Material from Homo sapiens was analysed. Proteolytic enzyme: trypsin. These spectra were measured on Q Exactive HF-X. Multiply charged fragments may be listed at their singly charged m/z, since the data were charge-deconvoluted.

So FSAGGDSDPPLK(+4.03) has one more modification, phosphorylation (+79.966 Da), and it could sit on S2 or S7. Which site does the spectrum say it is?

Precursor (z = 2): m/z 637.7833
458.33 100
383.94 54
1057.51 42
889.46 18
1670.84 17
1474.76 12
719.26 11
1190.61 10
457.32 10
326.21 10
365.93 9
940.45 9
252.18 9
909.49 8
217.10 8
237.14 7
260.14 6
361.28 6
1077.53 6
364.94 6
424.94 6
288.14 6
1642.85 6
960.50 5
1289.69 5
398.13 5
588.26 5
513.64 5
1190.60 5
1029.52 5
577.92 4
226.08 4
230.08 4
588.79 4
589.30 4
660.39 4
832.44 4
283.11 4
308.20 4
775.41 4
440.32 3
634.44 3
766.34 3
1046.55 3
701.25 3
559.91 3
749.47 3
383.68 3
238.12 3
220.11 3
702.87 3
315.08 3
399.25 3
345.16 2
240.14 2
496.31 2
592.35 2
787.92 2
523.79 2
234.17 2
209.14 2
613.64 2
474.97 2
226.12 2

Judged by y6 at 660.39, y9 at 889.46 and y10 at 960.50, the fit is to S2 and not to S7. The modified residue is S2: FS(+79.97)AGGDSDPPLK(+4.03).

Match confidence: very strong
Labelled peaks:
458.33  y4
889.46  y9
719.26  b8-H3PO4
217.10  b2-H3PO4
361.28  y3
288.14  b3-H3PO4
960.50  y10
1029.52  y11-H3PO4
230.08  internal GGD
588.79  precursor-H3PO4++
660.39  y6
832.44  y8
308.20  internal PPL
775.41  y7
440.32  y4-H2O
315.08  b2
345.16  b4-H3PO4